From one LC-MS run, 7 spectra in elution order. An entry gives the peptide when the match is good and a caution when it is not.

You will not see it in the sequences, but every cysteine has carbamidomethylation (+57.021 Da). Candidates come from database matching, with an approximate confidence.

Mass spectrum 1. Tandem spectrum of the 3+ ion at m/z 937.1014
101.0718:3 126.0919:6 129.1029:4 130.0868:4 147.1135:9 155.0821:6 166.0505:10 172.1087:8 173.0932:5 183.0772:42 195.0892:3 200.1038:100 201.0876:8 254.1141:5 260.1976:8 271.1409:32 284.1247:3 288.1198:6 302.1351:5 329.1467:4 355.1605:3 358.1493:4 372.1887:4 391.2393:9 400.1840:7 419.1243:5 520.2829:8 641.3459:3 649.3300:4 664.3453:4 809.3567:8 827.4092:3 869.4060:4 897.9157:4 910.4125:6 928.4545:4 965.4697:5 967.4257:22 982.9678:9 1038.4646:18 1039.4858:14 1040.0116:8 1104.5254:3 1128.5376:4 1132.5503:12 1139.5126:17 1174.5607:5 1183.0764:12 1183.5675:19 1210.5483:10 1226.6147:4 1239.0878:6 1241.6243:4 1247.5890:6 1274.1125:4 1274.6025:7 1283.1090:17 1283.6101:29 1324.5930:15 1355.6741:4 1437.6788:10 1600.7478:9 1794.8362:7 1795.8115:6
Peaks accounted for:
y1 147.1135
y2 260.1976
y3 391.2393
y4 520.2829
y5 649.3300
y6 809.3567
y7 910.4125
y8 967.4257
y9 1038.4646
y10 1139.5126
y11 1210.5483
y12 1324.5930
y13 1437.6788
y14 1600.7478
y15++ 869.4060
y16 1794.8362
y16++ 897.9157
b2 200.1038
b3 271.1409
b4 400.1840
y1-H2O 129.1029
y1-NH3 130.0868
b2-NH3 183.0772
b3-NH3 254.1141
a2 172.1087
a4 372.1887
internal AT-H2O 155.0821
internal AT 173.0932
internal GH 195.0892
internal AE 201.0876
internal AET-H2O 284.1247
internal ETG 288.1198
internal AET 302.1351
internal QAE 329.1467
internal GHY 358.1493
internal CEE 419.1243
Imm-Q 101.0718
y16 iso1 1795.8115
Rank 1: AQAETGEIK[Malonyl]GHYLNATAGTCEEMIK isolated at M+1
Conf.: highly likely, 90%
Other contenders: -
Calculated mass: 2807.2742 Da

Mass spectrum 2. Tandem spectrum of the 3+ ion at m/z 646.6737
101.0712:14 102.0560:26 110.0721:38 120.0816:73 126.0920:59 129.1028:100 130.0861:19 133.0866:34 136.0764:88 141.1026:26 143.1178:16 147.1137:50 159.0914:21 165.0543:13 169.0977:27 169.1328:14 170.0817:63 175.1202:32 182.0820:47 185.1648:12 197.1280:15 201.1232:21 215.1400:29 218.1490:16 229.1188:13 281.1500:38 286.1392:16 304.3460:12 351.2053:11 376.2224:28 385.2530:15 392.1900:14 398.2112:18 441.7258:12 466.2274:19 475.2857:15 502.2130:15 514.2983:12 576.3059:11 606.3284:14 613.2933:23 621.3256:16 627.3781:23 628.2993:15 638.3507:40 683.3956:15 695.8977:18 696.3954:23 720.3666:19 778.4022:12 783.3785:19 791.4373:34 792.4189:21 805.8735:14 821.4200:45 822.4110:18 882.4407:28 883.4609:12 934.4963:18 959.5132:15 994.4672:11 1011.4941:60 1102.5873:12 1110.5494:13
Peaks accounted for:
y1 147.1137
y2 218.1490
y4 376.2224
y5 475.2857
y6 606.3284
y7 720.3666
y8 821.4200
y9 934.4963
y11 1102.5873
b5 621.3256
y1-H2O 129.1028
y1-NH3 130.0861
y2-NH3 201.1232
Imm-E 102.0560
Imm-Y 136.0764
y8 iso1 822.4110
Rank 1: KYTEVK[Malonyl]PALTNMVSAAK isolated at M+1
Conf.: about even, 45%
Other contenders: K[Malonyl]YTEVKPALTNMVSAAK isolated at M+1, about even, 40%
The doubt is over which residue is modified.

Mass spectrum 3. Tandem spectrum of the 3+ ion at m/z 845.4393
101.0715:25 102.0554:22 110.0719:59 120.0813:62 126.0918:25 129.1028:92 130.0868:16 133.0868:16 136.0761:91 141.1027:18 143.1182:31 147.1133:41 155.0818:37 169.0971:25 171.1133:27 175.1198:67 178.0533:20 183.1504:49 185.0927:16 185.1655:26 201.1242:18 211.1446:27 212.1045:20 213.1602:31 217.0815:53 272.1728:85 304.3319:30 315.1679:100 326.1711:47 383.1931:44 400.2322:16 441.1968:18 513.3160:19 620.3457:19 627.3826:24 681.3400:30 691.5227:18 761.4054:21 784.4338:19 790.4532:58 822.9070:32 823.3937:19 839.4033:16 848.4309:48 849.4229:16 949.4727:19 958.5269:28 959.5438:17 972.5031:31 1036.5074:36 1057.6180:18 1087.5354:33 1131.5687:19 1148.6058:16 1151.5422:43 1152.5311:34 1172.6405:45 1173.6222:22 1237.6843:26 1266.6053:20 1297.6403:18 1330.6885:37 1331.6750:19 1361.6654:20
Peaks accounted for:
y1 175.1198
y2 272.1728
y3 400.2322
y4 513.3160
y6 761.4054
y7 848.4309
y8 949.4727
y9 1036.5074
y10 1151.5422
y12 1361.6654
y12++ 681.3400
b2 171.1133
b7 627.3826
b8 790.4532
b10 958.5269
b11 1057.6180
b12 1172.6405
b22++ 1131.5687
y7-CH4SO 784.4338
y9-CH4SO 972.5031
y10-CH4SO 1087.5354
a2 143.1182
internal PA-CO 141.1027
internal PA 169.0971
internal PL-CO 183.1504
internal PL 211.1446
internal DPL 326.1711
internal PAVD 383.1931
internal DPLD 441.1968
Imm-Q 101.0715
Imm-Y 136.0761
y7 iso1 849.4229
b10 iso1 959.5438
y10 iso1 1152.5311
Rank 1: GLASKGIYPAVDPLDSTSTM[Oxidation]LQPR isolated at M+1
Conf.: almost certain, 99%
Other contenders: -
Calculated mass: 2532.2894 Da

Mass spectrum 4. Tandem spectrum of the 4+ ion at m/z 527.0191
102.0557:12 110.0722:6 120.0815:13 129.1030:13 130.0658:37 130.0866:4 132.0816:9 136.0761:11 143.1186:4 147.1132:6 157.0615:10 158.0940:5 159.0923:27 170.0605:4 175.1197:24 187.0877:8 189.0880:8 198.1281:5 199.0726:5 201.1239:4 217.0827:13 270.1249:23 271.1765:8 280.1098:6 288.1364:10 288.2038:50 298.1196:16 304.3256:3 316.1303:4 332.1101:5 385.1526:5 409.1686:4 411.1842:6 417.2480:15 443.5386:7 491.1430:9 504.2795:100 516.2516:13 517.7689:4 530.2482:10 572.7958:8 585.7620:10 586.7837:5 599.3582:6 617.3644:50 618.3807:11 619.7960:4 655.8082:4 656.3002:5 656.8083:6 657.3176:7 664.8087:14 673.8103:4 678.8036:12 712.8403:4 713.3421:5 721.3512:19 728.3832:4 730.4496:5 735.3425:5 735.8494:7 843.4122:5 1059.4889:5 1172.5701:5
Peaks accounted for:
y1 175.1197
y2 288.2038
y3 417.2480
y4 504.2795
y5 617.3644
y6 730.4496
b2 316.1303
b8 1059.4889
b8++ 530.2482
y1-NH3 158.0940
y2-NH3 271.1765
y5-H2O 599.3582
b2-H2O 298.1196
b3-H2O 385.1526
b9-H2O++ 585.7620
b10-H2O++ 678.8036
b11-H2O++ 735.3425
a1 102.0557
a2 288.1364
internal SE-CO 189.0880
internal SE-H2O 199.0726
internal LS 201.1239
internal SE 217.0827
internal SED 332.1101
Imm-W 159.0923
b11-H2O++ iso1 735.8494
Rank 1: EWSEDKRQEWLLSELR isolated at M+1
Conf.: almost certain, 99%
Other contenders: -
Calculated mass: 2103.0385 Da

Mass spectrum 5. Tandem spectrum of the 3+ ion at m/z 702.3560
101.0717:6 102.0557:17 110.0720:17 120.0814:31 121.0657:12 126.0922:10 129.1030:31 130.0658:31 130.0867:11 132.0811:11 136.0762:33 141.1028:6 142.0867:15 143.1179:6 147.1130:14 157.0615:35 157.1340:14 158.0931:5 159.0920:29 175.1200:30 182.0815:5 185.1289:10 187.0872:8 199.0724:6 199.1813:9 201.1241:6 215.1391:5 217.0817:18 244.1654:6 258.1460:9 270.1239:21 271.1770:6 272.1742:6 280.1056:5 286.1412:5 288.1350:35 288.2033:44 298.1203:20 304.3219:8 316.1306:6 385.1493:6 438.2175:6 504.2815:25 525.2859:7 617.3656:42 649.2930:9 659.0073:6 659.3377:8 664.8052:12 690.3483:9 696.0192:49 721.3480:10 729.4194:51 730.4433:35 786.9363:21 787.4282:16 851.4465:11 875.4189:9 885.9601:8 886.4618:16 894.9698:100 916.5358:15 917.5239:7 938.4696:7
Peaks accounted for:
y1 175.1200
y2 288.2033
y4 504.2815
y5 617.3656
y6 730.4433
y7 916.5358
y11++ 729.4194
y12++ 786.9363
y13++ 851.4465
y14++ 894.9698
y15+++ 659.0073
b2 316.1306
y1-NH3 158.0931
y2-NH3 271.1770
y14-H2O++ 885.9601
y14-NH3++ 886.4618
b2-H2O 298.1203
b3-H2O 385.1493
a1 102.0557
a2 288.1350
precursor-H2O+++ 696.0192
internal SE-H2O 199.0724
internal LS 201.1241
internal SE 217.0817
Imm-Q 101.0717
Imm-W 159.0920
y15+++ iso1 659.3377
y12++ iso1 787.4282
y7 iso1 917.5239
Rank 1: EWSEDKRQEWLLSELR isolated at M+1
Conf.: almost certain, 99%
Other contenders: -
Calculated mass: 2103.0385 Da

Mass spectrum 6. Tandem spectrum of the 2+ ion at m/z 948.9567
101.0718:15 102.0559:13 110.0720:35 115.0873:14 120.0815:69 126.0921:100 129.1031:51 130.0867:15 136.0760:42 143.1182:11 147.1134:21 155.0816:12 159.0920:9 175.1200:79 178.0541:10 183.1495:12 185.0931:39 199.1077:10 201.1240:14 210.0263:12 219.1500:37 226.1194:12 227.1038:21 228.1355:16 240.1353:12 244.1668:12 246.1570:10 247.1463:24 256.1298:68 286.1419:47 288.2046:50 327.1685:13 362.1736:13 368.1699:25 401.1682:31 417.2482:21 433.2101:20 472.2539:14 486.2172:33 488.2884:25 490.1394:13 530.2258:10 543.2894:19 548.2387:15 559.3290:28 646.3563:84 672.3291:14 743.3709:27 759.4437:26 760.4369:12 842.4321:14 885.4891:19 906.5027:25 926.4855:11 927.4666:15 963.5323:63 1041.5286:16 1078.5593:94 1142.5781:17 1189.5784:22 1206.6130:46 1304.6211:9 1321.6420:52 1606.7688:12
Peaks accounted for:
y1 175.1200
y2 288.2046
y3 417.2482
y4 488.2884
y5 559.3290
y6 646.3563
y7 759.4437
y8 906.5027
y9 963.5323
y10 1078.5593
y11 1206.6130
y12 1321.6420
b2 247.1463
b3 362.1736
y12-NH3 1304.6211
a2 219.1500
internal IS 201.1240
internal N[Deamidated]GFI 433.2101
Imm-Q 101.0718
Imm-E 102.0559
Imm-F 120.0815
y7 iso1 760.4369
Rank 1: VFDK[Malonyl]DQN[Deamidated]GFISAAELR
Conf.: highly likely, 90%
Other contenders: -
Calculated mass: 1895.8901 Da | Mass error: +4.6 ppm

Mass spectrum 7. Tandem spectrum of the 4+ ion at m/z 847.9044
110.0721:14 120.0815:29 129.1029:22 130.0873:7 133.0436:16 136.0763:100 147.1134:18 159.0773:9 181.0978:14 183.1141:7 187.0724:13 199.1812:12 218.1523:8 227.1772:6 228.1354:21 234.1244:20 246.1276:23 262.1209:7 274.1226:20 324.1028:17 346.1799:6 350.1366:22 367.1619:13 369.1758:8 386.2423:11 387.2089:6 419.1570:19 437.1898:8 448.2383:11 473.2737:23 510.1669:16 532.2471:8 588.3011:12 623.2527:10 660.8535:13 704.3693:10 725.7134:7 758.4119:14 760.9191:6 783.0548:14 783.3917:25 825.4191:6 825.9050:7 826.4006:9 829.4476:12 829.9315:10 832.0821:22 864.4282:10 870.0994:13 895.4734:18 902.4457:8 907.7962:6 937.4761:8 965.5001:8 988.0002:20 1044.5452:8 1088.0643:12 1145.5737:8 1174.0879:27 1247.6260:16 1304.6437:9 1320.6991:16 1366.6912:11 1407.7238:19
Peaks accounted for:
y1 147.1134
y2 218.1523
y4 386.2423
y5 473.2737
y6 588.3011
b2 187.0724
b3 350.1366
b4 510.1669
b5 623.2527
y1-H2O 129.1029
y1-NH3 130.0873
y5-H2O++ 228.1354
a2 159.0773
internal CLL 387.2089
internal YCL 437.1898
Imm-H 110.0721
Imm-F 120.0815
Imm-C(cam) 133.0436
Imm-Y 136.0763
Rank 1: DAYCLLNFGDSITTDHISPAGSIHK[Malonyl]DSPAAK isolated at M+1
Conf.: less likely, 35%
Other contenders: -

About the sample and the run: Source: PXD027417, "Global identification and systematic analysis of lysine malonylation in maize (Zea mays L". The sample analysed here came from Zea mays. The sample: strain: Qingnong-11; material: young leaves; time: four-leaf stage; setting: greenhouse, 25 °C; extract: anti-malonyllysine antibody enrichment of tryptic peptides. Digest: trypsin. How were the spectra acquired? On Q Exactive Plus, using HCD.